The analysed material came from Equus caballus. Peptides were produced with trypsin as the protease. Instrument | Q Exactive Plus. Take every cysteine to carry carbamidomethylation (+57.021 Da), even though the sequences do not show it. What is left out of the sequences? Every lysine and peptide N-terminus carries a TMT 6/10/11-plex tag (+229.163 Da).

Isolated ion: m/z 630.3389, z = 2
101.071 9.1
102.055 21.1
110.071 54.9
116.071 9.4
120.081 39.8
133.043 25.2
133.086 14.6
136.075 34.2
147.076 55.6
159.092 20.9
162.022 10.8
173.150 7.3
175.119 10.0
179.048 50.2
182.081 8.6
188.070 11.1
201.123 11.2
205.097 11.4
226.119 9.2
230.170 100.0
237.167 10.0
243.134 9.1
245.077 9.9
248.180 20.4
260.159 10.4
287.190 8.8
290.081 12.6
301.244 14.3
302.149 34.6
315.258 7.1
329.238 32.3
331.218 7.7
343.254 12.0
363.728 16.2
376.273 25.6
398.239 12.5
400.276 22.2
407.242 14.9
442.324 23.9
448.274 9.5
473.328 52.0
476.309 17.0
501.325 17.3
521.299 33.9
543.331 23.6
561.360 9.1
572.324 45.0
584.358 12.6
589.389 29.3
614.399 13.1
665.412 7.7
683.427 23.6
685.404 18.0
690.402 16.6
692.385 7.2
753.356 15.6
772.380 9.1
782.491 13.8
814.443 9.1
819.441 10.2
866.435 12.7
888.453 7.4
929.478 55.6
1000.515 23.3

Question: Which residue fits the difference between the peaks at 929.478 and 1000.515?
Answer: Gap: 71.037 | Match: alanine (A) | Residue mass: 71.037

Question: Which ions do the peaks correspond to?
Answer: 147.076 = y1; 260.159 = y2; 343.254 = b1; 572.324 = b3; 685.404 = b4; 814.443 = b5; 929.478 = b6; 1000.515 = b7; 243.134 = y2-NH3; 315.258 = a1; 101.071 = Q immonium; 102.055 = E immonium; 230.170 = intact tag

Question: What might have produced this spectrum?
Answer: LNDLEDALQ 99%

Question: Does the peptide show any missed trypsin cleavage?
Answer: Count: 0.